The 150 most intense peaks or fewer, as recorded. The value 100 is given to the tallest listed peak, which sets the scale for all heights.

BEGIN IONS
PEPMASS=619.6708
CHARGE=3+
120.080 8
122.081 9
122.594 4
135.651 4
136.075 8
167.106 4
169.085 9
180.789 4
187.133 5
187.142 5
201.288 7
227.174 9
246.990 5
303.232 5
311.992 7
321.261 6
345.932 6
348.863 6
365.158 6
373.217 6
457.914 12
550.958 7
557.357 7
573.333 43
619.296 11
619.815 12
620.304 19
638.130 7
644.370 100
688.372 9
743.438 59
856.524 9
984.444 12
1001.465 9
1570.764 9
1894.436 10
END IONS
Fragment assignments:
* 373.217 = y3 +TPR
* 573.333 = y5 +TV
* 644.370 = y6 +A
* 743.438 = y7 +V
* 856.524 = y8 +L
* 1001.465 = b9
* 984.444 = b9-NH3
* 227.174 = int LL
Interpretation: QLLNSGMEQLVATVTPR [probable, 90%]
Share of listed intensity explained: 54% | Bond coverage: 5 of 16 | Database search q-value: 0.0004 | Neutral mass: 1855.991 Da

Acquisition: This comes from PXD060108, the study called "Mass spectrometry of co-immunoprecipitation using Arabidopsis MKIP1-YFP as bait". The sample material stems from Arabidopsis thaliana. Enzyme used for proteolysis: trypsin. Instrument of acquisition: Q Exactive. Fragment peaks have been charge-reduced to 1+ wherever their charge could be determined.